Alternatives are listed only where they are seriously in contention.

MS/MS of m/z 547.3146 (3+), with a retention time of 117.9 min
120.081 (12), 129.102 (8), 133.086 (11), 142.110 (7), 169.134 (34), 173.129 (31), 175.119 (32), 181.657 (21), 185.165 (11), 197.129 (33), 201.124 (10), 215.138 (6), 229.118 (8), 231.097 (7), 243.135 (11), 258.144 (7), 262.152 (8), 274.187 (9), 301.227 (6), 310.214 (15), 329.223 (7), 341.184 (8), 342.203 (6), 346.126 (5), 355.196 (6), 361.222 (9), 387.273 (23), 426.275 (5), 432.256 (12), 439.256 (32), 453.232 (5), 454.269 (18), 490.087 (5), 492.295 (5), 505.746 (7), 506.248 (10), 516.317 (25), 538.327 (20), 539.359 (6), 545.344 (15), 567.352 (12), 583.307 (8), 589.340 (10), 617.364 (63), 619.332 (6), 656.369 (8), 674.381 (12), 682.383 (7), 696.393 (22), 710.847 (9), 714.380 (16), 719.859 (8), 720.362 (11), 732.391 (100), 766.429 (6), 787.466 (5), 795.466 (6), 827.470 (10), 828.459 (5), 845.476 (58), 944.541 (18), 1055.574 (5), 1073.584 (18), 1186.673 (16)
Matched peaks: 175.119: y1 +R; 274.187: y2 +V; 387.273: y3 +L; 516.317: y4 +E; 617.364: y5 +T; 732.391: y6 +D; 845.476: y7 +L; 944.541: y8 +V; 1073.584: y9 +E; 1186.673: y10 +I; 258.144: b3 +SGL; 355.196: b4 +P; 454.269: b5 +V; 567.352: b6 +I; 696.393: b7 +E; 795.466: b8 +V; 714.380: y6-18; 827.470: y7-18; 828.459: y7-17; 1055.574: y9-18; 426.275: a5; 539.359: a6; 169.134: internal-PV-28; 197.129: internal-PV; 201.124: internal-EV-28; 215.138: internal-IE-28; 229.118: internal-EV; 231.097: internal-TE; 243.135: internal-IE; 310.214: internal-LPV; 342.203: internal-VIE; 346.126: internal-DTE; 439.256: internal-PVIE; 538.327: internal-PVIEV
Proposed peptides:
* SGLPVIEVLDTELVR [almost certain, 99%]
Molecular formula: C73H126N18O24
Theoretical neutral mass: 1638.9192 Da
Share of listed intensity explained: 70%
Backbone bonds with an ion: 12 of 14
Source protein: HTH-type transcriptional regulator Rv3575c (Rv3575c, P96857)
Protein positions: 337-351
Measured neutral mass: 1638.922 Da
Order not shown by the fragments: S1-L3

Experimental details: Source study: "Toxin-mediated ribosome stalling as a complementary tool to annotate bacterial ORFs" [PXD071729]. The biological material was derived from Mycobacterium tuberculosis H37Rv. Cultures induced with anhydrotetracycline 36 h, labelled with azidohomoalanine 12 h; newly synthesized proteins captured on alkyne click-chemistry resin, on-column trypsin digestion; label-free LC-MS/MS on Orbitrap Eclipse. The protein sample was treated with trypsin for digestion. Instrument = Orbitrap Eclipse.